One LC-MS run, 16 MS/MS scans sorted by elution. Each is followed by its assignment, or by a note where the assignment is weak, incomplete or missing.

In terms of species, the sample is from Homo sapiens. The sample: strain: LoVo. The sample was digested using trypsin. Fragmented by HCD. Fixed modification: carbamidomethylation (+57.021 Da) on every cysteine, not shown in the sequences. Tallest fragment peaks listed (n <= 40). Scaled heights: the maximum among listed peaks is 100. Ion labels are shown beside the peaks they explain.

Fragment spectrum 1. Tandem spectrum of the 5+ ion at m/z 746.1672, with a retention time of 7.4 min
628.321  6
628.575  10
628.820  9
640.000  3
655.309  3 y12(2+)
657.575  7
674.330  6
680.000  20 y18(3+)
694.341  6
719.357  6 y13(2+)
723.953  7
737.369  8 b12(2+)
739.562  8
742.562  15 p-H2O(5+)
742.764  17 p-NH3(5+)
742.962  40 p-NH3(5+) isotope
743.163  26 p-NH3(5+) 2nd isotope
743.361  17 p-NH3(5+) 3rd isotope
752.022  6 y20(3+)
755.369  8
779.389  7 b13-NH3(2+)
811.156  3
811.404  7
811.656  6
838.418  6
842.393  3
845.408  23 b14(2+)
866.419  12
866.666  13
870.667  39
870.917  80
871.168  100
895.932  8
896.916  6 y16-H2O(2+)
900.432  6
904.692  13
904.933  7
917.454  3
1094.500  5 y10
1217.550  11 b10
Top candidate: IEEDKKETEDKKTDVKEEDKSKDNSGEKTDTK
Probability: 0.60

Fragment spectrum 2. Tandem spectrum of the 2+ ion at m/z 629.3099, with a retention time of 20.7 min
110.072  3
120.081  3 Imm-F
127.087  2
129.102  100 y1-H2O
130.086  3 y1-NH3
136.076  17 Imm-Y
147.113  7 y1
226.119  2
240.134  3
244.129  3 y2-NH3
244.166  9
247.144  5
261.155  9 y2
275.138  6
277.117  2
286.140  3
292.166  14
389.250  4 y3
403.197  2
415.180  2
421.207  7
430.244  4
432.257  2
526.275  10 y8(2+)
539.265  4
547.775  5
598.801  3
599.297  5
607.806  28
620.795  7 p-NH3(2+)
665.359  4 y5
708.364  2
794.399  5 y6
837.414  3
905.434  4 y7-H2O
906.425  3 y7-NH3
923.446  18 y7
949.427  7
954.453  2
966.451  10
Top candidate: [Carbamyl]-YKEEFEKNK
Probability: 0.90
Next best: YKEEFEK[Carbamyl]NK (0.10)
The doubt is over which residue is modified.
Formula: C56H84N14O19; Explained intensity: 59%; Cleavages seen: 7 of 8; Protein's organism: Homo sapiens; Stretches of unproven order: F5-E6

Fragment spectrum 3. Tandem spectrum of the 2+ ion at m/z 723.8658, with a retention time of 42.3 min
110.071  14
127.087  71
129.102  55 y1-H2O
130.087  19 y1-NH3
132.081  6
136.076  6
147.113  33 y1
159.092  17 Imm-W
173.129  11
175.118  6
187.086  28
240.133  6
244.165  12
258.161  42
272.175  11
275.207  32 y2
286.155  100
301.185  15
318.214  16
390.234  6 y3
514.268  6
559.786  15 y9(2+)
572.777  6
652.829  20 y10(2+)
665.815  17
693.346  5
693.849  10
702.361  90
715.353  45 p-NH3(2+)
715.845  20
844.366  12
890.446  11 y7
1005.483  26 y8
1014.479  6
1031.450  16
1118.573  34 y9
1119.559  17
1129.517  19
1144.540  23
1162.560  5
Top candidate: [Carbamyl]-VWLDQKEDDKK
Probability: 0.99
Formula: C63H99N17O22; Explained intensity: 34%; Cleavages seen: 7 of 10; Protein's organism: Homo sapiens; Stretches of unproven order: Q5-D8

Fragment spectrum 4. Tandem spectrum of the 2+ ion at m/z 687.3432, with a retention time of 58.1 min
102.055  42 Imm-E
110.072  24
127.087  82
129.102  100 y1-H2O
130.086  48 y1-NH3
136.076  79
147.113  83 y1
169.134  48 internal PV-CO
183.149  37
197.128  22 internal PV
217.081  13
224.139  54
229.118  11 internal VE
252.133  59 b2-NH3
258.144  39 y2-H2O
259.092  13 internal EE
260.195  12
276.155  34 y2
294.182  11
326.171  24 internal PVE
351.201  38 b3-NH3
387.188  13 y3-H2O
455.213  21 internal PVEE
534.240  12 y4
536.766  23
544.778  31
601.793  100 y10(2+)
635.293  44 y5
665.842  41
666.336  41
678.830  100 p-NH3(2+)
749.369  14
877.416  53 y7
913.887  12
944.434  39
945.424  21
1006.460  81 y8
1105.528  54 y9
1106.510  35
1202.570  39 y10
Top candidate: [Carbamyl]-KPVEELTEEEK
Probability: 0.99
Formula: C58H96N14O24; Explained intensity: 65%; Cleavages seen: 8 of 10; Protein's organism: Homo sapiens; Stretches of unproven order: E5-L6

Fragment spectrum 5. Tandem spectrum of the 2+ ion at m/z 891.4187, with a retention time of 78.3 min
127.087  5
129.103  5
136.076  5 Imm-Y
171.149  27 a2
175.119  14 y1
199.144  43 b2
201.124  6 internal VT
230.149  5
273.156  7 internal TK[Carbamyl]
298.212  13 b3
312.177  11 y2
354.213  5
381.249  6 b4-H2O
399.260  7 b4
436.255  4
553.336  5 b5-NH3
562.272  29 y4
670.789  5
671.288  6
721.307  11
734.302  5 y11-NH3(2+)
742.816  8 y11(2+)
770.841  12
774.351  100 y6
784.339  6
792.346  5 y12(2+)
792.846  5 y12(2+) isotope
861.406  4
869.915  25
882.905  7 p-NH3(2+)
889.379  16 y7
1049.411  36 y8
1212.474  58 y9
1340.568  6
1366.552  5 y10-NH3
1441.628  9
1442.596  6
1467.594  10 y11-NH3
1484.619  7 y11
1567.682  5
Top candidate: VVVTK[Carbamyl]YCDPDSYHR
Probability: 0.90
Next best: [Carbamyl]-VVVTKYCDPDSYHR (0.05)
The doubt is over which residue is modified.
Formula: C77H116N22O25S; Explained intensity: 78%; Cleavages seen: 10 of 13; Protein's organism: Homo sapiens; Stretches of unproven order: P9-D10, S11-Y12

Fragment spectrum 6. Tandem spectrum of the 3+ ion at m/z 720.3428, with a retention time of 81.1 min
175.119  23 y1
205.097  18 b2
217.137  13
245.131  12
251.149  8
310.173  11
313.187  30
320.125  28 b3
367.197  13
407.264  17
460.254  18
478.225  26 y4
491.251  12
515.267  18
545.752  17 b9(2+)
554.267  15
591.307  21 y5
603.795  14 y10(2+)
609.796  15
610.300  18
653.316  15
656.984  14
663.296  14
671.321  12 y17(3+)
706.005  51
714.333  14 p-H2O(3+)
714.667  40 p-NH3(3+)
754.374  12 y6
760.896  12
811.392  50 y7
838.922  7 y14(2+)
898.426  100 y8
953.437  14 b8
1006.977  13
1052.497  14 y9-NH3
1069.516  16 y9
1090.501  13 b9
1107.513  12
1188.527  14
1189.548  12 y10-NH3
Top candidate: FGDYNKEVHK[Carbamyl]SGYLSSER
Probability: 0.99
Formula: C94H139N27O32; Explained intensity: 57%; Cleavages seen: 12 of 17; Protein's organism: Homo sapiens; Stretches of unproven order: N5-V8, S15-E17

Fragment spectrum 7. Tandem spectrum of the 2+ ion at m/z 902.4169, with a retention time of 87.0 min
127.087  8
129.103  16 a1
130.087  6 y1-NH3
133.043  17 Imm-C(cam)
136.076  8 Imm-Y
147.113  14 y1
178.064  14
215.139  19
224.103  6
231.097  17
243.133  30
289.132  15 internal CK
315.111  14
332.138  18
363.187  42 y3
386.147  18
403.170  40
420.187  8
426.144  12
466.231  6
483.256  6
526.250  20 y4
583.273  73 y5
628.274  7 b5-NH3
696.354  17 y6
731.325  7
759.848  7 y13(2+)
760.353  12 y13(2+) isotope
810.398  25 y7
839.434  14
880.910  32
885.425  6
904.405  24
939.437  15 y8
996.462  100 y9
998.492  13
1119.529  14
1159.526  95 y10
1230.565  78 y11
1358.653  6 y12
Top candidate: [Carbamyl]-IECKAYGENIGYSEK
Probability: 0.99
Formula: C77H118N20O28S; Explained intensity: 64%; Cleavages seen: 12 of 14; Protein's organism: Homo sapiens; Stretches of unproven order: I1-E2, S13-E14

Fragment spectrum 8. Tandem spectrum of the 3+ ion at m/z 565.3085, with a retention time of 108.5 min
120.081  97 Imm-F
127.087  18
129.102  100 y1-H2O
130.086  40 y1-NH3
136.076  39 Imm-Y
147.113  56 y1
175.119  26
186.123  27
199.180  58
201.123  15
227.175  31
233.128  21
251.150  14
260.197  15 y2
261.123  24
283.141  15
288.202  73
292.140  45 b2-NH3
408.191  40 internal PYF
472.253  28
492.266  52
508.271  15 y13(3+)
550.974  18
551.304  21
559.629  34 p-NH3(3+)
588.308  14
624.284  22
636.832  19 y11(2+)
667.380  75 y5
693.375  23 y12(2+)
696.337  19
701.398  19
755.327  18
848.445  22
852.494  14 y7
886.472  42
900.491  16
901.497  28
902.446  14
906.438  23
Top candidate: [Carbamyl]-KHLSGEFGKPYFIK
Probability: 0.90
Formula: C81H120N20O20; Explained intensity: 47%; Cleavages seen: 7 of 13; Protein's organism: Homo sapiens; Stretches of unproven order: S4-F7, G8-K9, P10-F12

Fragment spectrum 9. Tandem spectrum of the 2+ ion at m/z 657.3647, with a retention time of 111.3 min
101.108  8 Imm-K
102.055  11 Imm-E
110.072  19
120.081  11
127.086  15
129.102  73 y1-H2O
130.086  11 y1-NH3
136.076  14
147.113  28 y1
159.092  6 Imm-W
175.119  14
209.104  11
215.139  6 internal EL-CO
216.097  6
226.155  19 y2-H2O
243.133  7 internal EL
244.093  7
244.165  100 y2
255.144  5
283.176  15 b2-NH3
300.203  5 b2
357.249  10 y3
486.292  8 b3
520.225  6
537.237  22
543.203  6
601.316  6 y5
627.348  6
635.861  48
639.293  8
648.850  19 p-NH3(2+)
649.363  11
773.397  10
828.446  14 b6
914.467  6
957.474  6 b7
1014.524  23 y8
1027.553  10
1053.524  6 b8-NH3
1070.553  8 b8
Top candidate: [Carbamyl]-KKWNLDELPK
Probability: 0.99
Formula: C60H96N16O17; Explained intensity: 62%; Cleavages seen: 7 of 9; Protein's organism: Homo sapiens; Stretches of unproven order: K1-K2, N4-L5

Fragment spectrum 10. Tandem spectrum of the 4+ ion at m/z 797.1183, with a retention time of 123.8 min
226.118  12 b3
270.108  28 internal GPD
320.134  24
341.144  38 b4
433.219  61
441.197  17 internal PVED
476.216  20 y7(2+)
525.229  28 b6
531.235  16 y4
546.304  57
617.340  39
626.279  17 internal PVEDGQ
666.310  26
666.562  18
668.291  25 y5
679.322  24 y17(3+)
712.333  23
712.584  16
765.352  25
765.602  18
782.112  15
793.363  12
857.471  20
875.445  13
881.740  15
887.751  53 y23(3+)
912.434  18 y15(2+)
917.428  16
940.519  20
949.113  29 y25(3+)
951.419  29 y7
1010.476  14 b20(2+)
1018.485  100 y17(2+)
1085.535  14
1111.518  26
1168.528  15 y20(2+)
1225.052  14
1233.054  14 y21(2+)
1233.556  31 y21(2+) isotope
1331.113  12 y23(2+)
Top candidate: AGPDPSPVEDGQPDISRPFGSQPWHSCHK
Probability: 0.90
Formula: C138H201N41O45S; Explained intensity: 53%; Cleavages seen: 11 of 28; Protein's organism: Homo sapiens; Stretches of unproven order: A1-P3, P5-S6, P7-V8, D10-Q12, P13-D14, I15-G20, S21-Q22, P23-W24, S26-K29

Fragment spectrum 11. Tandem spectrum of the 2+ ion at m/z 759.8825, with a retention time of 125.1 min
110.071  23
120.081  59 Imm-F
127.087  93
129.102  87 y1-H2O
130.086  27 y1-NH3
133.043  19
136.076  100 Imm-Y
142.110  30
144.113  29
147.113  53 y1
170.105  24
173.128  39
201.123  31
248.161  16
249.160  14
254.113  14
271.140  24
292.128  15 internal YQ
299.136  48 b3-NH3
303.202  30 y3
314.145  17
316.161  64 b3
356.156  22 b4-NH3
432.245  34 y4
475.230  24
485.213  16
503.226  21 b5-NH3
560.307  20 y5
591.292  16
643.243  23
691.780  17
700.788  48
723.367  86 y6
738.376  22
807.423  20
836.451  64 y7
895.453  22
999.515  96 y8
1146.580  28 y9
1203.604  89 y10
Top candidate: [Carbamyl]-SGKGFYIYQEGVK
Probability: 0.99
Formula: C70H103N17O21; Explained intensity: 62%; Cleavages seen: 9 of 12; Protein's organism: Homo sapiens; Stretches of unproven order: S1-K3, G11-V12

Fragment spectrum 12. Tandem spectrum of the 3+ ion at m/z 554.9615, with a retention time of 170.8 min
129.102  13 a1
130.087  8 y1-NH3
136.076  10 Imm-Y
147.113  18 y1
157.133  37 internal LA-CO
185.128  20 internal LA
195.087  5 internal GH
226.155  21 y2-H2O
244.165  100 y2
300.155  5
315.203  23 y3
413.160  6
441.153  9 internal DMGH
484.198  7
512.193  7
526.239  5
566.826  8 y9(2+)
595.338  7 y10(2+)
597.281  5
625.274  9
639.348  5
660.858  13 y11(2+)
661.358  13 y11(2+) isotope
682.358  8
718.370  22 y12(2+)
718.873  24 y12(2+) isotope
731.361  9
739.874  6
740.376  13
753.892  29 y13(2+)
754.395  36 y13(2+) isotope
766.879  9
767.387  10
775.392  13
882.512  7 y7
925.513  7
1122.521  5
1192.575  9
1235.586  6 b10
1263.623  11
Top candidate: [Carbamyl]-IADMGHLKYYLAPK
Probability: 0.99
Formula: C77H119N19O20S; Explained intensity: 74%; Cleavages seen: 10 of 13; Protein's organism: Homo sapiens; Stretches of unproven order: H6-L7, K8-Y10

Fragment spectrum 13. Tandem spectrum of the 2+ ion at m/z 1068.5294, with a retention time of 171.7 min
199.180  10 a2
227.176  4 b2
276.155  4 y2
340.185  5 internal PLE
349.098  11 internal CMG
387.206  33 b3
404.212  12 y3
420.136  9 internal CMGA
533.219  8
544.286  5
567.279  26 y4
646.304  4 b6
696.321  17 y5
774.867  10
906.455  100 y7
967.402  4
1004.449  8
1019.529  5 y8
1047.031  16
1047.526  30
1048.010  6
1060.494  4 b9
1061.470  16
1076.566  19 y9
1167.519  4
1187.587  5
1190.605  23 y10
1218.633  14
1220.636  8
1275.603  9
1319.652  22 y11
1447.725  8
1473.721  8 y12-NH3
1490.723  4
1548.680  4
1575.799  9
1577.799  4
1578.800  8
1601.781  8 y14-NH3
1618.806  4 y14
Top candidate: IICMGAK[Carbamyl]ENGLPLEYQEK
Probability: 0.98
Formula: C92H150N24O30S2; Explained intensity: 65%; Cleavages seen: 13 of 17; Protein's organism: Homo sapiens; Stretches of unproven order: G5-A6, P12-L13, E17-K18

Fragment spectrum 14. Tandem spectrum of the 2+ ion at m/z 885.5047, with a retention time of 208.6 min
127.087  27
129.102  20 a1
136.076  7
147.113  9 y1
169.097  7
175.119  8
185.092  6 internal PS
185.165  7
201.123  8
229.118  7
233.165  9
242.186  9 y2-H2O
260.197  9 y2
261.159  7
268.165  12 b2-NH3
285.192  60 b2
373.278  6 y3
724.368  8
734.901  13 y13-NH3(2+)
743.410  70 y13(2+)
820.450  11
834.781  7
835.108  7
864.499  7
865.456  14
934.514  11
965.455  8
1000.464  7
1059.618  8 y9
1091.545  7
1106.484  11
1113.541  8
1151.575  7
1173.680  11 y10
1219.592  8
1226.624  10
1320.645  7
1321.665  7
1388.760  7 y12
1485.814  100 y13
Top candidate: [Carbamyl]-IKPSQNTETLELLLK
Probability: 0.99
Formula: C78H136N20O26; Explained intensity: 60%; Cleavages seen: 7 of 14; Protein's organism: Homo sapiens; Stretches of unproven order: I1-K2, S4-Q5, T7-L12

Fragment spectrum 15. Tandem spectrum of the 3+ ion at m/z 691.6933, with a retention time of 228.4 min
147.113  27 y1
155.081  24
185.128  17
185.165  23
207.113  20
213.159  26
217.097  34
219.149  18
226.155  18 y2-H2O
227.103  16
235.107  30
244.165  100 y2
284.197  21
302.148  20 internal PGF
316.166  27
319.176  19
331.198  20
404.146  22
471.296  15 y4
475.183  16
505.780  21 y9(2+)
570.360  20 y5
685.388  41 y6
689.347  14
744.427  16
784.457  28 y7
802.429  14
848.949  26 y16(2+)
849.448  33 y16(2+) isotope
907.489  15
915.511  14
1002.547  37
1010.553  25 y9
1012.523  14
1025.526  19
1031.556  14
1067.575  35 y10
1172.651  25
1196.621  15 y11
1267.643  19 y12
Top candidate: [Carbamyl]-FSVPGFKAEGPEVDVNLPK
Probability: 0.95
Formula: C95H145N23O29; Explained intensity: 46%; Cleavages seen: 11 of 18; Protein's organism: Homo sapiens; Stretches of unproven order: F1-V3, P4-K7, P11-E12, N16-L17

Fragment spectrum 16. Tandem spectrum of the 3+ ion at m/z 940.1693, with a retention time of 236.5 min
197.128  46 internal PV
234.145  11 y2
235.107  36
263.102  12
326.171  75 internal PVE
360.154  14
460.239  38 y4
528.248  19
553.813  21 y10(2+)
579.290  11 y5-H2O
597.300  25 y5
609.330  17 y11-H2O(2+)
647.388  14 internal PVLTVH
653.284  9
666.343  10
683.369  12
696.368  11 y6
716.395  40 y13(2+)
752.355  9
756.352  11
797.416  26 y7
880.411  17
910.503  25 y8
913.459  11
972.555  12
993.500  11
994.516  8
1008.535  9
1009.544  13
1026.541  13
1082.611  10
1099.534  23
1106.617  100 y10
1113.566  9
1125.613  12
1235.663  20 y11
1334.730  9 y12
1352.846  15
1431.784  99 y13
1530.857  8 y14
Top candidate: [Carbamyl]-DFPVESVKLTEVPVEPVLTVHPESK
Probability: 0.50
Next best: DFPVESVK[Carbamyl]LTEVPVEPVLTVHPESK (0.35)
The doubt is over which residue is modified.
Protein's organism: Homo sapiens